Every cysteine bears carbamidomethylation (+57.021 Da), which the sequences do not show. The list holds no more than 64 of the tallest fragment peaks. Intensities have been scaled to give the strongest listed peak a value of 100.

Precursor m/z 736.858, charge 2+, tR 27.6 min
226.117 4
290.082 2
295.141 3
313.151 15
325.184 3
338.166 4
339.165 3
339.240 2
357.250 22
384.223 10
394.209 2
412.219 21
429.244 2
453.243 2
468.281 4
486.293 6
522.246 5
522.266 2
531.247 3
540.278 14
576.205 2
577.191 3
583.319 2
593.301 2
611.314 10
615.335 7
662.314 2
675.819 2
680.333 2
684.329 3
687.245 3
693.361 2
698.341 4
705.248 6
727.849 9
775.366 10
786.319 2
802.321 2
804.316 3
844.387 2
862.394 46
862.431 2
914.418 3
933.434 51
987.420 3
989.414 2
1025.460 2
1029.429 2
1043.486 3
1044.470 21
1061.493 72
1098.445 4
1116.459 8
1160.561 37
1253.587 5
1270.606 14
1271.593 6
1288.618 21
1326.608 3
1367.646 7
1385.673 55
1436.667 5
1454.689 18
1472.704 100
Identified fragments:
- 226.117: int. PQ
- 290.082: int. CE
- 295.141: b3-H2O
- 313.151: b3
- 325.184: int. PQV
- 339.240: y3-H2O
- 357.250: y3
- 384.223: a4
- 394.209: b4-H2O
- 412.219: b4
- 453.243: int. PQVQ
- 468.281: y4-H2O
- 486.293: y4
- 522.246: y9-H2O(2+)
- 522.266: b5-H2O
- 531.247: y9(2+)
- 540.278: b5
- 583.319: a6
- 593.301: b6-H2O
- 611.314: b6
- 615.335: y5
- 680.333: b7-H2O
- 684.329: y12-H2O(2+)
- 698.341: b7
- 727.849: parent-H2O(2+)
- 775.366: y6
- 844.387: y7-H2O
- 862.394: y7
- 933.434: y8
- 987.420: b9
- 1043.486: y9-H2O
- 1044.470: y9-NH3
- 1061.493: y9
- 1098.445: b10-H2O
- 1116.459: b10
- 1160.561: y10
- 1270.606: y11-H2O
- 1271.593: y11-NH3
- 1288.618: y11
- 1326.608: b12
- 1385.673: y12
- 1472.704: parent
Top candidate: SPQVQASCEEPLK, near certain
Modifications: only the fixed ones
Bonds covered: 11 of 12
Protein: Latexin (lxn, A0A8C9YF81)
Order taken from the database: P11-L12

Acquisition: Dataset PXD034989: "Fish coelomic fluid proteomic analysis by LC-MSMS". Protease for the digest: trypsin. The instrument used was timsTOF Pro.